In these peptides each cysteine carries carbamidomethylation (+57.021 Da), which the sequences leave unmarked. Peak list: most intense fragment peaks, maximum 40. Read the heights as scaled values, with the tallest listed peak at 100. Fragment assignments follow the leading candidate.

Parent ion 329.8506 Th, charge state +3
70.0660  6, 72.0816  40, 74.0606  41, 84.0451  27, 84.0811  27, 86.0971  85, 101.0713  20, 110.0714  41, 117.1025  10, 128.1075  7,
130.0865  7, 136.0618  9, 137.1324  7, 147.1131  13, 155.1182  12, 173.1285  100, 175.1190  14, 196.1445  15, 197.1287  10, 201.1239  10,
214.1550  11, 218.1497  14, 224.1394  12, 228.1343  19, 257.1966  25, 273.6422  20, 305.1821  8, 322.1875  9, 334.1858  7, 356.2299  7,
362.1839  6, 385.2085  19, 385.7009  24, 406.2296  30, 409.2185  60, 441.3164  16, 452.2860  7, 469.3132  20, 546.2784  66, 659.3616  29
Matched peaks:
175.1190 y1 +R
322.1875 y2 +F
409.2185 y3 +S
546.2784 y4 +H
273.6422 y4(2+)
659.3616 y5 +L
201.1239 b2 +TV
385.2085 y6-H2O(2+)
385.7009 y6-NH3(2+)
74.0606 a1
173.1285 a2
228.1343 int VQ
72.0816 immonium V
84.0451 immonium Q-NH3
86.0971 immonium L/I
101.0713 immonium Q
110.0714 immonium H
Suggested sequence: TVQLHSFR [0.99]
Elemental formula: C44H70N14O12; Precursor error: +0.2 ppm; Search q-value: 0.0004; Measured neutral mass: 986.530 Da; Residues the ladder does not order: T1-V2

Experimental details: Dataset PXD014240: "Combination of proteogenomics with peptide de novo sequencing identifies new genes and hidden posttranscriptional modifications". Derived from Sordaria macrospora. Sample conditions: strain: R19027 (wild type); genotype: wild type; genome: PRJNA391581; material: mycelium; time: 7 days; medium: BMM liquid medium; method: trypsin digestion, pH 8. The peptides result from digestion with trypsin.